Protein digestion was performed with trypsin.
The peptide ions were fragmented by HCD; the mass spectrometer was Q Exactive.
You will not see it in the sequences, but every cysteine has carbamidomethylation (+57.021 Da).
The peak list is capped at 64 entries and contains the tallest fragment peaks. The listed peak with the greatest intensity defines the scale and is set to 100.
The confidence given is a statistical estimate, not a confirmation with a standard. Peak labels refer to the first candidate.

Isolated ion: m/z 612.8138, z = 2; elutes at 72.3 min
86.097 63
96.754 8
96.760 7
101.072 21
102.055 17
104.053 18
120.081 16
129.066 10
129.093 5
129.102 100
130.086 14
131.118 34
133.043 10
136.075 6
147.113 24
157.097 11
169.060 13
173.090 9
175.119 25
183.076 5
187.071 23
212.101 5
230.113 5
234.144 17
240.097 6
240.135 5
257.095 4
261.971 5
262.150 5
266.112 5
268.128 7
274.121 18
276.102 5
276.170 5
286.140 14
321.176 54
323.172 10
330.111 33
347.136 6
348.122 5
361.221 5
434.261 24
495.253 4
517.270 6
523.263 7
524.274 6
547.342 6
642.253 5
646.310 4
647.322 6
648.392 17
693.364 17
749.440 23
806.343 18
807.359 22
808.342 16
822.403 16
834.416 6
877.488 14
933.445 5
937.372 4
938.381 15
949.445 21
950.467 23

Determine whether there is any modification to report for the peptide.
Yes, record oxidation on M3.

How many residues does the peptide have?
Residues: 11.

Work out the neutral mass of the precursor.
It is 1223.613 Da, since (m/z − 1.00728) × 2 gives that value.

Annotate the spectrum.
- y1+ +K, 147.113
- y2+ +S, 234.144
- y3+ +S, 321.176
- y4+ +I, 434.261
- y5+ +I, 547.342
- y6+ +T, 648.392
- y7+ +T, 749.440
- b3+ +EAM[Oxidation], 348.122
- y1-H2O+, 129.102
- y1-NH3+, 130.086
- b2-H2O+, 183.076
- b3-H2O+, 330.111
- a1+, 102.055
- a2+, 173.090
- int(AM[Oxidation]Q), 347.136
- imm. L/I, 86.097
- imm. Q, 101.072
- imm. M, 104.053

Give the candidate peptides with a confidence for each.
EAM[Oxidation]QTTIISSK (99%)
Likely interfering peptide: EGVMCEENVR, charge 2, m/z 611.76; its peaks: y1+ 175.119, b2+ 187.071, b3+ 286.140, y4+ 517.270, y5+ 646.310, y6+ 806.343